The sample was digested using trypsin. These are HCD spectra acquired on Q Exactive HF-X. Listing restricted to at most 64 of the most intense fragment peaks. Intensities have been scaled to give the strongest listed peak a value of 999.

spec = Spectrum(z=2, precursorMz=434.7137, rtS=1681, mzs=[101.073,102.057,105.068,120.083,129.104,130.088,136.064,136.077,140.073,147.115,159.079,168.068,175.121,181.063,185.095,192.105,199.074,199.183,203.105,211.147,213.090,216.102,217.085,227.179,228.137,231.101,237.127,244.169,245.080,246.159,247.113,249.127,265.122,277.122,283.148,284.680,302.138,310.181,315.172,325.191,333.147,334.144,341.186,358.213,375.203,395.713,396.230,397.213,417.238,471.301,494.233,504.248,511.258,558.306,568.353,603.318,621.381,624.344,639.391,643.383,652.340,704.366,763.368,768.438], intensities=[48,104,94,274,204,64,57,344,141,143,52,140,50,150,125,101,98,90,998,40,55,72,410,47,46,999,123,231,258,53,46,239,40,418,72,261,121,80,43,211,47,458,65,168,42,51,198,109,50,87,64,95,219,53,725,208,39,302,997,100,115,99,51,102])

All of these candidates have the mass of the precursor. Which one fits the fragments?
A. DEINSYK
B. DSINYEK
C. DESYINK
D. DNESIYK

Candidate A.

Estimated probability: 0.99
Assignments: 147.115 y1 | 310.181 y2 | 397.213 y3 | 511.258 y4 | 624.344 y5 | 245.080 b2 | 129.104 y1-18 | 130.088 y1-17 | 494.233 y4-17 | 217.085 a2 | 102.057 Imm-E | 136.077 Imm-Y